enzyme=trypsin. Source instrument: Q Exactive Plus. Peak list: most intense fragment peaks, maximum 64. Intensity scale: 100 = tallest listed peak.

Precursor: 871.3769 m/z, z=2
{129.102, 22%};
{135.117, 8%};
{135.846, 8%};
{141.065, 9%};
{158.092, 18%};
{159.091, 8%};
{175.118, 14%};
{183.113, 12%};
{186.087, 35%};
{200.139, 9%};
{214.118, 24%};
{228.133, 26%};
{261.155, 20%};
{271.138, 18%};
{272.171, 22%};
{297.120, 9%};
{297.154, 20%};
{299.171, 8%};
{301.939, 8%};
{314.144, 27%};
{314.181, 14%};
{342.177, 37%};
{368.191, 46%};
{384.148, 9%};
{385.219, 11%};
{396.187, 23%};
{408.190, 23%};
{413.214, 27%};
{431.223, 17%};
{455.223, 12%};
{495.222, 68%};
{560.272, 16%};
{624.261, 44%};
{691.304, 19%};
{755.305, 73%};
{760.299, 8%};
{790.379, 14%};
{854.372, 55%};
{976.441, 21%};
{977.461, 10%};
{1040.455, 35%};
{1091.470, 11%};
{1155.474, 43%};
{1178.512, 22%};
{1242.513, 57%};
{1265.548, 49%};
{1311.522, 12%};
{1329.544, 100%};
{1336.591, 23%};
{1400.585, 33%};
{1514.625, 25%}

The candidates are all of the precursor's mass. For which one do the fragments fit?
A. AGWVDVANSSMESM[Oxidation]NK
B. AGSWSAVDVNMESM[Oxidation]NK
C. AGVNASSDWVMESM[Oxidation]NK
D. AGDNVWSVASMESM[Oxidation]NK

Candidate C, AGVNASSDWVMESM[Oxidation]NK. Matched b and y fragment ions: 5 for A, 5 for B, 15 for C and 5 for D.

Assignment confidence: 0.99
Peak annotations:
| m/z | ion |
|---|---|
| 261.16 | y2 |
| 408.19 | y3 |
| 495.22 | y4 |
| 624.26 | y5 |
| 755.31 | y6 |
| 854.37 | y7 |
| 1040.46 | y8 |
| 1155.47 | y9 |
| 1242.51 | y10 |
| 1329.54 | y11 |
| 1400.59 | y12 |
| 1514.63 | y13 |
| 228.13 | b3 |
| 342.18 | b4 |
| 413.21 | b5 |
| 129.10 | y1-H2O |
| 431.22 | y4-CH4SO |
| 691.30 | y6-CH4SO |
| 790.38 | y7-CH4SO |
| 1178.51 | y10-CH4SO |
| 1265.55 | y11-CH4SO |
| 1311.52 | y11-H2O |
| 396.19 | b5-NH3 |
| 200.14 | a3 |
| 314.18 | a4 |
| 385.22 | a5 |
| 158.09 | internal-NA-CO |
| 186.09 | internal-NA |
| 214.12 | internal-VN |
| 271.14 | internal-GVN |
| 159.09 | immonium W |